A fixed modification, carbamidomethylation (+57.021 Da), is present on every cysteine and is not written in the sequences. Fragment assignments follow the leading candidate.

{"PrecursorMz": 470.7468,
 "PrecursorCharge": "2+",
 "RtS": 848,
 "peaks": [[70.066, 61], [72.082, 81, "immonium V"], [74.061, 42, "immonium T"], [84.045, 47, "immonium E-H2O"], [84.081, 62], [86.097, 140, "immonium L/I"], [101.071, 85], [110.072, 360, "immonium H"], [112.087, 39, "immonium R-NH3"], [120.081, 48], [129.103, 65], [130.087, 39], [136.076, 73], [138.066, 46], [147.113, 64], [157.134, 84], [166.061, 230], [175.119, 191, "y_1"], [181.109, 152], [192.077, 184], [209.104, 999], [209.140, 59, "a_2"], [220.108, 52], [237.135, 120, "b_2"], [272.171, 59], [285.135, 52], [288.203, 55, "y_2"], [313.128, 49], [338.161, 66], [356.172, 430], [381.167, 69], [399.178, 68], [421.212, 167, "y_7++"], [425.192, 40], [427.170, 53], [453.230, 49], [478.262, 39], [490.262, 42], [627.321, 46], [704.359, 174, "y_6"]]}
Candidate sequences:
1. VHGETELR [0.95]
Modified residues: none | Formula: C39H65N13O14 | Calculated mass: 939.4774 Da | Precursor mass error: +1.8 ppm | Bond coverage: 4 of 7 | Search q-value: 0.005 | Protein: LITAF domain-containing protein (CELE_Y87G2A.19, Q56VY4) | Residues: 43-50 | Precursor neutral mass: 939.479 Da | Stretches of unproven order: G3-E6

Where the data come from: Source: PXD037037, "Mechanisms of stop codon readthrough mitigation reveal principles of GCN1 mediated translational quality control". Species listed for the study: Caenorhabditis elegans and Homo sapiens. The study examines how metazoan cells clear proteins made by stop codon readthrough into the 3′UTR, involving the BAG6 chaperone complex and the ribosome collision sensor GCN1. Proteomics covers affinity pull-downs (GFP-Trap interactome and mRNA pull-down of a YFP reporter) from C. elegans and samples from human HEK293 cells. Enzyme: trypsin. Acquisition details: instrument Q Exactive HF, fragmentation HCD.